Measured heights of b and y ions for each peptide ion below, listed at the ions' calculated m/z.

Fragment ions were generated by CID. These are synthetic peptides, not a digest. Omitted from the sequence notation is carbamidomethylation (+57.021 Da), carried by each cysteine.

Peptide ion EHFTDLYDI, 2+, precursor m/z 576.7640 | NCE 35
1) [247.129, 512] y2
2) [267.109, 8] b2
3) [372.172, 2] b6++
4) [410.192, 202] y3
5) [414.177, 25] b3
6) [453.703, 80] b7++
7) [511.217, 957] b8++
8) [512.243, 23] y8++
9) [515.225, 47] b4
10) [523.276, 58] y4
11) [630.252, 67] b5
12) [638.303, 27] y5
13) [739.351, 9] y6
14) [743.336, 404] b6
15) [886.419, 10] y7
16) [906.399, 999] b7
17) [1021.426, 754] b8

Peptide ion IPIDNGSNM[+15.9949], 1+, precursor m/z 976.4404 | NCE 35
1) [280.096, 22] y2
2) [324.228, 14] b3
3) [367.128, 36] y3
4) [424.150, 74] y4
5) [439.255, 124] b4
6) [538.193, 236] y5
7) [553.298, 315] b5
8) [610.320, 125] b6
9) [653.220, 254] y6
10) [697.352, 160] b7
11) [766.304, 176] y7
12) [811.394, 999] b8
13) [863.356, 570] y8

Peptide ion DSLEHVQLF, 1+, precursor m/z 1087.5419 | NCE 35
1) [316.150, 1] b3
2) [407.229, 5] y3
3) [445.193, 2] b4
4) [506.297, 4] y4
5) [582.252, 186] b5
6) [643.356, 85] y5
7) [681.320, 506] b6
8) [772.399, 29] y6
9) [809.379, 437] b7
10) [885.483, 23] y7
11) [922.463, 999] b8
12) [972.515, 96] y8

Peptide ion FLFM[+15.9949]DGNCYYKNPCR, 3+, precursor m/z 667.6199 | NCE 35
1) [261.160, 100] b2
2) [335.150, 3] y2
3) [408.228, 55] b3
4) [419.205, 26] y6++
5) [432.202, 58] y3
6) [500.737, 15] y7++
7) [546.245, 108] y4
8) [555.264, 75] b4
9) [637.774, 96] y9++
10) [674.340, 13] y5
11) [723.798, 210] y11++
12) [727.312, 62] b6
13) [728.307, 31] b11++
14) [785.329, 44] b12++
15) [797.316, 162] y12++
16) [833.855, 6] b13++
17) [837.404, 26] y6
18) [841.355, 15] b7
19) [870.850, 999] y13++
20) [913.870, 12] b14++
21) [927.392, 81] y14++
22) [1000.467, 7] y7
23) [1001.386, 21] b8
24) [1160.498, 29] y8
25) [1164.449, 8] b9
26) [1327.512, 4] b10
27) [1331.562, 7] y10

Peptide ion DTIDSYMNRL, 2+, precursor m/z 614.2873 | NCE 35
1) [217.082, 61] b2
2) [288.203, 52] y2
3) [330.166, 46] b3
4) [348.679, 2] y5++
5) [392.195, 16] y6++
6) [402.246, 202] y3
7) [445.193, 108] b4
8) [506.250, 238] y8++
9) [532.225, 84] b5
10) [533.286, 348] y4
11) [548.740, 999] b9++
12) [556.774, 39] y9++
13) [695.288, 80] b6
14) [696.350, 226] y5
15) [783.382, 215] y6
16) [826.329, 62] b7
17) [898.409, 452] y7
18) [940.372, 28] b8
19) [1011.493, 78] y8
20) [1096.473, 57] b9

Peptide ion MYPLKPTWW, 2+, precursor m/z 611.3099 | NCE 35
1) [205.097, 135] y1
2) [295.111, 129] b2
3) [317.175, 1] b5++
4) [359.190, 1] y5++
5) [391.176, 12] y2
6) [392.164, 10] b3
7) [416.225, 4] b7++
8) [464.258, 999] y7++
9) [492.224, 34] y3
10) [505.248, 31] b4
11) [509.265, 151] b8++
12) [545.790, 44] y8++
13) [589.277, 115] y4
14) [633.343, 22] b5
15) [717.372, 49] y5
16) [730.396, 69] b6
17) [830.456, 20] y6
18) [831.443, 14] b7
19) [927.509, 425] y7
20) [1017.523, 232] b8
21) [1090.572, 8] y8

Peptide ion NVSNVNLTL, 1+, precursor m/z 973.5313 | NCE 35
1) [301.151, 26] b3
2) [346.234, 18] y3
3) [415.194, 61] b4
4) [460.277, 14] y4
5) [514.262, 301] b5
6) [559.345, 44] y5
7) [628.305, 71] b6
8) [673.388, 66] y6
9) [741.389, 965] b7
10) [760.420, 135] y7
11) [842.437, 999] b8
12) [859.488, 70] y8

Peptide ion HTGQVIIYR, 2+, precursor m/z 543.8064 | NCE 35
1) [175.119, 77] y1
2) [239.114, 355] b2
3) [262.135, 85] b5++
4) [296.135, 16] b3
5) [318.677, 4] b6++
6) [332.213, 5] y5++
7) [338.182, 66] y2
8) [375.219, 9] b7++
9) [396.242, 17] y6++
10) [424.194, 47] b4
11) [451.266, 112] y3
12) [475.277, 26] y8++
13) [523.262, 84] b5
14) [564.350, 173] y4
15) [636.346, 61] b6
16) [663.419, 141] y5
17) [749.430, 50] b7
18) [791.477, 97] y6
19) [848.499, 999] y7
20) [912.494, 82] b8
21) [949.547, 463] y8

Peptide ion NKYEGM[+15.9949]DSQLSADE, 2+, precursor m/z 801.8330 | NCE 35
1) [243.145, 24] b2
2) [263.087, 173] y2
3) [334.124, 87] y3
4) [406.208, 60] b3
5) [421.157, 252] y4
6) [471.187, 6] b8++
7) [534.241, 207] y5
8) [535.216, 297] b9++
9) [535.251, 297] b4
10) [591.758, 109] b10++
11) [592.273, 109] b5
12) [635.274, 95] b11++
13) [662.299, 381] y6
14) [670.793, 145] b12++
15) [728.306, 999] b13++
16) [739.308, 177] b6
17) [744.812, 28] y13++
18) [749.331, 102] y7
19) [854.335, 179] b7
20) [864.358, 76] y8
21) [941.367, 124] b8
22) [1011.394, 28] y9
23) [1068.415, 337] y10
24) [1069.426, 487] b9
25) [1182.510, 888] b10
26) [1197.458, 85] y11
27) [1269.542, 288] b11
28) [1340.579, 201] b12
29) [1360.521, 168] y12
30) [1455.606, 9] b13
31) [1488.616, 1] y13

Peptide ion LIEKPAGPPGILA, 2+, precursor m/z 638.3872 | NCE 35
1) [203.139, 128] y2
2) [227.175, 150] b2
3) [316.223, 11] y3
4) [355.216, 11] b7++
5) [356.218, 170] b3
6) [373.245, 12] y4
7) [403.742, 8] b8++
8) [452.269, 22] b9++
9) [460.782, 9] y10++
10) [470.297, 79] y5
11) [480.779, 193] b10++
12) [484.313, 247] b4
13) [525.303, 333] y11++
14) [537.321, 999] b11++
15) [567.350, 269] y6
16) [581.366, 16] b5
17) [581.845, 80] y12++
18) [593.863, 592] b12++
19) [624.372, 164] y7
20) [652.403, 158] b6
21) [695.409, 11] y8
22) [709.424, 238] b7
23) [792.461, 793] y9
24) [806.477, 77] b8
25) [903.530, 26] b9
26) [920.556, 250] y10
27) [960.551, 167] b10
28) [1049.599, 417] y11
29) [1073.635, 736] b11
30) [1162.683, 5] y12
31) [1186.719, 1] b12

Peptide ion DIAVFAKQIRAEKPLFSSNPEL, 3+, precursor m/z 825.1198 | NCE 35
1) [261.145, 13] y2
2) [300.155, 82] b3
3) [358.197, 170] y3
4) [373.216, 17] b7++
5) [399.224, 28] b4
6) [437.245, 12] b8++
7) [472.240, 34] y4
8) [546.292, 29] b5
9) [559.272, 11] y5
10) [566.306, 22] y10++
11) [607.356, 37] b11++
12) [617.329, 48] b6
13) [646.304, 78] y6
14) [666.346, 104] y12++
15) [671.878, 114] b12++
16) [735.925, 167] b13++
17) [744.396, 180] y13++
18) [745.424, 169] b7
19) [784.451, 66] b14++
20) [793.373, 102] y7
21) [800.938, 107] y14++
22) [840.993, 71] b15++
23) [864.968, 75] y15++
24) [873.483, 50] b8
25) [906.457, 37] y8
26) [914.528, 169] b16++
27) [929.015, 62] y16++
28) [964.534, 171] y17++
29) [986.567, 41] b9
30) [1001.560, 148] b18++
31) [1003.509, 85] y9
32) [1038.068, 420] y18++
33) [1058.581, 999] b19++
34) [1087.602, 169] y19++
35) [1123.121, 147] y20++
36) [1131.604, 78] y10
37) [1142.668, 24] b10
38) [1171.629, 85] b21++
39) [1179.663, 25] y21++
40) [1213.705, 21] b11
41) [1260.647, 26] y11
42) [1331.684, 14] y12
43) [1342.748, 12] b12
44) [1470.843, 17] b13
45) [1600.869, 1] y14
46) [1728.928, 2] y15

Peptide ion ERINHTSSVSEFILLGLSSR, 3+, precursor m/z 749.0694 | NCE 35
1) [260.148, 5] y5++
2) [262.151, 43] y2
3) [286.151, 2] b2
4) [316.690, 5] y6++
5) [325.672, 7] b5++
6) [349.183, 76] y3
7) [373.232, 3] y7++
8) [376.196, 13] b6++
9) [399.235, 5] b3
10) [419.712, 11] b7++
11) [462.267, 104] y4
12) [463.228, 40] b8++
13) [512.762, 45] b9++
14) [513.278, 45] b4
15) [519.289, 528] y5
16) [556.278, 30] b10++
17) [567.830, 7] y10++
18) [620.799, 140] b11++
19) [632.373, 213] y6
20) [650.337, 36] b5
21) [660.880, 13] y12++
22) [694.334, 275] b12++
23) [704.396, 38] y13++
24) [745.457, 34] y7
25) [751.385, 10] b6
26) [798.436, 52] y15++
27) [807.418, 536] b14++
28) [838.417, 14] b7
29) [858.541, 78] y8
30) [863.960, 999] b15++
31) [866.965, 17] y16++
32) [892.471, 308] b16++
33) [925.449, 19] b8
34) [949.013, 308] b17++
35) [980.529, 14] y18++
36) [1005.609, 66] y9
37) [1024.517, 30] b9
38) [1058.579, 17] y19++
39) [1111.549, 5] b10
40) [1134.652, 12] y10
41) [1221.684, 34] y11
42) [1240.592, 5] b11
43) [1320.752, 6] y12
44) [1387.660, 5] b12
45) [1407.784, 3] y13
46) [1494.816, 5] y14
47) [1500.744, 2] b13
48) [1613.828, 1] b14

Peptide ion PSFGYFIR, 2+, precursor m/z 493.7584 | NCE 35
1) [175.119, 40] y1
2) [185.092, 215] b2
3) [288.203, 36] y2
4) [299.671, 1] y4++
5) [328.182, 1] y5++
6) [332.160, 64] b3
7) [389.182, 50] b4
8) [401.716, 54] y6++
9) [435.271, 169] y3
10) [445.232, 6] y7++
11) [552.245, 52] b5
12) [598.335, 165] y4
13) [655.356, 555] y5
14) [699.314, 26] b6
15) [802.425, 999] y6
16) [812.398, 40] b7
17) [889.457, 474] y7